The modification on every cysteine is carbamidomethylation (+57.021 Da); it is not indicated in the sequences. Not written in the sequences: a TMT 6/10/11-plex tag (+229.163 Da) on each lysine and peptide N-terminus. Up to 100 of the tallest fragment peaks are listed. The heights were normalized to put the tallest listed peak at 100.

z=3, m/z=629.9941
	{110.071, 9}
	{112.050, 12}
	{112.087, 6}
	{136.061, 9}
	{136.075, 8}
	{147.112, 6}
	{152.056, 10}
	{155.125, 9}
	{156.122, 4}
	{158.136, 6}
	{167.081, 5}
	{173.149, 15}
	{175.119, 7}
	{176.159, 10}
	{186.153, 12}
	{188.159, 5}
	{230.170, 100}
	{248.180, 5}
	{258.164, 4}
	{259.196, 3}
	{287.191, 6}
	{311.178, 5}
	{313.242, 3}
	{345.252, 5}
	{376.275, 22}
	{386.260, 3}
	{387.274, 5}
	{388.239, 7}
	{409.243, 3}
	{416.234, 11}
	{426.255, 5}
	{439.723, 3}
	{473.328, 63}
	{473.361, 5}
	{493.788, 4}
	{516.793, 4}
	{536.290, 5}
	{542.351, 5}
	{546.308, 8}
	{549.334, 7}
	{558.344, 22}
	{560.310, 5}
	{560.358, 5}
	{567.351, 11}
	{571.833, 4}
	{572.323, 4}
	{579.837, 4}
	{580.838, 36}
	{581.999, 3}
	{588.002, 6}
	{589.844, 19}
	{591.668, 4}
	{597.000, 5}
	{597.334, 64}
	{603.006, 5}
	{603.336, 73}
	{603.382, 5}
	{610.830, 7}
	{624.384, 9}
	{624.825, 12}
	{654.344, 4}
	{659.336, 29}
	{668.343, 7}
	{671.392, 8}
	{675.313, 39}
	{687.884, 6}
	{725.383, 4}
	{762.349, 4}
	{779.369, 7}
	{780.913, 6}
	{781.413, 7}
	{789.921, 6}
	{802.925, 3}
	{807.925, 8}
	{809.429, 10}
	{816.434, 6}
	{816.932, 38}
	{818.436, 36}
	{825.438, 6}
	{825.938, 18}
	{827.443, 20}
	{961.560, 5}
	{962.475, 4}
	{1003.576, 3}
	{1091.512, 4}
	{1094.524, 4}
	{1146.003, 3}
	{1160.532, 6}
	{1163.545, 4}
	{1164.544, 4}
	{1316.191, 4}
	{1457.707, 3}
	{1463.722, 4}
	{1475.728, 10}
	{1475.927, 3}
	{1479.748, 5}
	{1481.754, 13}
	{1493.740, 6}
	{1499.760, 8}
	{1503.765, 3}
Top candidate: GEGSDSKES(+79.97)PK - 99%
Chemical formula: C68[13C]12H134N16[15N]3O30P
Share of listed intensity explained: 37%
Cleavages seen: 8 of 10
Species: Homo sapiens
Precursor neutral mass: 1886.960 Da
Fragment annotation:
230.170	intact tag
597.334	precursor-H3PO4 3+
473.328	y2
675.313	b5
659.336	b9-H3PO4 2+
558.344	y6-H3PO4 2+
376.275	y1
624.825	b8 2+
416.234	b2
671.392	y4-H3PO4
388.239	a2
687.884	y9-H3PO4 2+
287.191	b1
542.351	y3-H3PO4
560.310	b7 2+
762.349	b6
259.196	a1

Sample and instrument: The sample derives from Homo sapiens. The protease here was trypsin. The measurements were made on Q Exactive.